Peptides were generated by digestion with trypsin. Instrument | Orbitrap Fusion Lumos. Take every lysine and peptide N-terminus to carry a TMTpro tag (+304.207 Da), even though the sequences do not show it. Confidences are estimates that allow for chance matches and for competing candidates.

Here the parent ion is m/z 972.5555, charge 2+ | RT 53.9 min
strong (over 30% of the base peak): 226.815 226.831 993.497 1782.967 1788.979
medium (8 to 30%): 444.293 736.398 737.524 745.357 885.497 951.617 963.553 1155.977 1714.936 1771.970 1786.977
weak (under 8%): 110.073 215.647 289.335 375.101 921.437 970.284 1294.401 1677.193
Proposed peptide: KVDQEYEGIVR (99%)
PTMs: only the fixed ones
Chemical formula: C74[13C]14H144N18[15N]4O26
Explained intensity: 25%
Cleavages seen: 5 of 10
Observed mass: 1943.096 Da
Assigned peaks:
- y4+, 444.293
- y6+, 736.398
- b1+, 737.524
- b10++, 885.497
- b3+, 951.617
- precursor-H2O++, 963.553
- y8+, 993.497